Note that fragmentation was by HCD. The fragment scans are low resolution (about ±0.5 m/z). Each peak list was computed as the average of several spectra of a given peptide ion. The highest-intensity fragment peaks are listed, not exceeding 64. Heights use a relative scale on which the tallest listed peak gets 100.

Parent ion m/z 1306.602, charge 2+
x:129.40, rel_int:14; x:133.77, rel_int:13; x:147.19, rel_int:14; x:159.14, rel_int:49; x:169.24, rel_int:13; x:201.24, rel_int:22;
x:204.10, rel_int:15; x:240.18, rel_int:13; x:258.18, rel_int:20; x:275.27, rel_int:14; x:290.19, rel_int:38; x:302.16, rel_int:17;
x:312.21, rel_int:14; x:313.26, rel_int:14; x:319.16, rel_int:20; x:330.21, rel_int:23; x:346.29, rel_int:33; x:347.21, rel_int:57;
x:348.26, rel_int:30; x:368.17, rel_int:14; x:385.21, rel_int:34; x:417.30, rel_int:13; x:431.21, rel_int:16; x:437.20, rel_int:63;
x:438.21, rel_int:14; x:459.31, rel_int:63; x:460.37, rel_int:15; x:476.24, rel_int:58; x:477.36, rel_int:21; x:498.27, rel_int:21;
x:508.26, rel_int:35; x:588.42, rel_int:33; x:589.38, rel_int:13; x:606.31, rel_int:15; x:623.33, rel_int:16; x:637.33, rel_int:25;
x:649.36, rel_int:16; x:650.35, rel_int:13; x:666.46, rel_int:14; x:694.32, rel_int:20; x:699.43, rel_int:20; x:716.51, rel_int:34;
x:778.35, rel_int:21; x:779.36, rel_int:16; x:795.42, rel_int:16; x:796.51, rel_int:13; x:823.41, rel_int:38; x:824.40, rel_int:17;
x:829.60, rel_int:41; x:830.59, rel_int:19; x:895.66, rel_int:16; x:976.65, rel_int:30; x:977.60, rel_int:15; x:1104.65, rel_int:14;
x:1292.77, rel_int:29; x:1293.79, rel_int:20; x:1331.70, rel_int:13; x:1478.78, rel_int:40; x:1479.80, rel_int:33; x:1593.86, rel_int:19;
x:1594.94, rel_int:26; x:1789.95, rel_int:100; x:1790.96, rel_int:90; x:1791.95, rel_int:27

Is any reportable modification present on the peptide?
Yes. The peptide carries the following: carbamidomethylation on C2.

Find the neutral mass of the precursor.
Mass (neutral) 2611.189 Da, computed as (m/z − 1.00728) × 2.

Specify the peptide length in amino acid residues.
A total of 22 residues.

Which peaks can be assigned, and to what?
m/z 147.19: y1 +K
m/z 275.27: y2 +Q
m/z 346.29: y3 +A
m/z 459.31: y4 +L
m/z 588.42: y5 +E
m/z 716.51: y6 +Q
m/z 829.60: y7 +L
m/z 976.65: y8 +F
m/z 1104.65: y9 +Q
m/z 1292.77: y11 +ST
m/z 1478.78: y13 +GE
m/z 1593.86: y14 +D
m/z 1789.95: y16 +PV
m/z 895.66: y16^2+
m/z 347.21: b2 +WC[Carbamidomethyl]
m/z 476.24: b3 +E
m/z 623.33: b4 +F
m/z 694.32: b5 +A
m/z 823.41: b6 +E
m/z 258.18: y2-NH3
m/z 699.43: y6-NH3
m/z 330.21: b2-NH3
m/z 606.31: b4-NH3
m/z 319.16: a2
m/z 795.42: a6
m/z 460.37: y4 isotope
m/z 477.36: b3 isotope
m/z 589.38: y5 isotope
m/z 824.40: b6 isotope
m/z 830.59: y7 isotope
m/z 977.60: y8 isotope
m/z 1293.79: y11 isotope
m/z 1479.80: y13 isotope
m/z 1790.96: y16 isotope

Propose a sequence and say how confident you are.
WC[Carbamidomethyl]EFAEPVDGESTQFLQELAQK
Confidence in the match: secure
Could also be: none close

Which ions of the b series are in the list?
b2, b3, b4, b5 and b6.